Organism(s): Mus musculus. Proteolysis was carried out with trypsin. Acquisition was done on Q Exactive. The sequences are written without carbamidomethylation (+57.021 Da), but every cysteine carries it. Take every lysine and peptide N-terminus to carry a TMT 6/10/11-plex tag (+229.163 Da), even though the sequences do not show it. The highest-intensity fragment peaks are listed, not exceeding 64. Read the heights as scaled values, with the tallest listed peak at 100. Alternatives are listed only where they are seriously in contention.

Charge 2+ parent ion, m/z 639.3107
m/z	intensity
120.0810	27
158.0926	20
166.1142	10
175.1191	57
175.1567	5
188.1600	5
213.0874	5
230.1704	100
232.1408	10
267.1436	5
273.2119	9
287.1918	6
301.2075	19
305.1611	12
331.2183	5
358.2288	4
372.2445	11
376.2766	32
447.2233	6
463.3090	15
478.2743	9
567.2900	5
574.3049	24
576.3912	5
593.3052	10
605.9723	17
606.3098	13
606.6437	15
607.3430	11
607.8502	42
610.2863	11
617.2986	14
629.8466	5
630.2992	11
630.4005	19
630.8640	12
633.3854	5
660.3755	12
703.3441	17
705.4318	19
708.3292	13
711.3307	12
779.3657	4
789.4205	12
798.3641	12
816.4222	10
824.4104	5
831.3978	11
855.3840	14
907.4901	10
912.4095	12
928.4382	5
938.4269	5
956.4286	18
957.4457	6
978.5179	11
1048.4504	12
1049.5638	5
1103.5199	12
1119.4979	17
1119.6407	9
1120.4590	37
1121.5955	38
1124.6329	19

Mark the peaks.
mz,ion
175.1191,y1 +R
567.2900,y5
831.3978,y7 +YT
287.1918,b1 +G
447.2233,b2 +C
610.2863,b3 +Y
711.3307,b4 +T
798.3641,b5 +S
855.3840,b6 +G
956.4286,b7 +T
158.0926,y1-NH3
305.1611,y2-NH3
938.4269,b7-H2O
928.4382,a7
630.2992,parent-H2O²⁺
120.0810,immonium F
230.1704,cleaved tag

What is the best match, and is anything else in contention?
GCYTSGTFR (99%)
Likely co-fragmented peptide: AASDELSK (2+), giving b2 372.2445, y1 376.2766, y2 463.3090, b4 574.3049, y3 576.3912, b5 703.3441, y4 705.4318, y6 907.4901